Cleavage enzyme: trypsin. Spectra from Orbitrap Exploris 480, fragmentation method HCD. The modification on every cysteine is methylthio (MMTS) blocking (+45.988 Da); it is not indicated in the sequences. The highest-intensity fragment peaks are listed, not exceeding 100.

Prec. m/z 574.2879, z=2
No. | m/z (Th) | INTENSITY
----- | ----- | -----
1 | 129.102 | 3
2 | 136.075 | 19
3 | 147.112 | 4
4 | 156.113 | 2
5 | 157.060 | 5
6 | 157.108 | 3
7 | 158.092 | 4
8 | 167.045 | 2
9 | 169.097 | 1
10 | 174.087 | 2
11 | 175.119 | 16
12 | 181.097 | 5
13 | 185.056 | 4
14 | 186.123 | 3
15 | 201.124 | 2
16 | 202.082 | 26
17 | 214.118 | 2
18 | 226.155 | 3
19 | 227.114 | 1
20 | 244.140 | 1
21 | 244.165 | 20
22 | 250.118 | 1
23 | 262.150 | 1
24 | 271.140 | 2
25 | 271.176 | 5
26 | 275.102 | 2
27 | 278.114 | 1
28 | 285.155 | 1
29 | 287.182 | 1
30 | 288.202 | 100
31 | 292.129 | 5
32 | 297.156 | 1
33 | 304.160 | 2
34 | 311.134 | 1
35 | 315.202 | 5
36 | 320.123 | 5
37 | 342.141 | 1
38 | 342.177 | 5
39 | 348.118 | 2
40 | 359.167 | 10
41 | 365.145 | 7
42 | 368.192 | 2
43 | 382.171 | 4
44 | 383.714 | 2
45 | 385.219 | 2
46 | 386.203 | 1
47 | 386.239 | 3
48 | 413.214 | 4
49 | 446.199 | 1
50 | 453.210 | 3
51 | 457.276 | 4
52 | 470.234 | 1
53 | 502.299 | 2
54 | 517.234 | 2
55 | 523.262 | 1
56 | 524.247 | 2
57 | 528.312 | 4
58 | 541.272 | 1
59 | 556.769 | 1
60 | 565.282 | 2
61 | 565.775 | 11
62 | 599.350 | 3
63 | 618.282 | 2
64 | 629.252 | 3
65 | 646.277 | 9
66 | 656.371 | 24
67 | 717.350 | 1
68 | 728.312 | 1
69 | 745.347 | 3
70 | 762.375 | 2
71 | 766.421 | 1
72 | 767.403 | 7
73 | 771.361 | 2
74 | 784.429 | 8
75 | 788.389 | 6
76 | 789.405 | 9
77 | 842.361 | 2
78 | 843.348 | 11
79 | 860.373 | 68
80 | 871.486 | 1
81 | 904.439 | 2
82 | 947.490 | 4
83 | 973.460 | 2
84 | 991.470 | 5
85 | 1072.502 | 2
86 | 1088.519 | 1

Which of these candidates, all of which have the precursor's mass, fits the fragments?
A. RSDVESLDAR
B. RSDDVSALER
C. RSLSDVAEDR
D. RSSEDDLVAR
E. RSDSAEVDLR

E, namely RSDSAEVDLR. Tally of matched b and y ions: 7 for A, 8 for B, 5 for C, 5 for D and 14 for E.

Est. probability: 99%
Fragment matches: y2+ = 288.202, b8+ = 860.373, y1+ = 175.119, b8-NH3+ = 843.348, p-NH3++ = 565.775, b3+ = 359.167, y7+ = 789.405, b6+ = 646.277, y9+ = 991.470, y2-NH3+ = 271.176, y1-NH3+ = 158.092, y1-H2O+ = 157.108, b6-NH3+ = 629.252, b7+ = 745.347, p-H2O++ = 565.282, y4+ = 502.299, b8-H2O+ = 842.361, b9+ = 973.460, b5+ = 517.234, y8+ = 904.439, a6+ = 618.282, y3-H2O+ = 385.219, b4+ = 446.199, b5-H2O++ = 250.118, a7+ = 717.350, b3-NH3+ = 342.141, b2+ = 244.140, y3-NH3+ = 386.203, b2-NH3+ = 227.114, b7-NH3+ = 728.312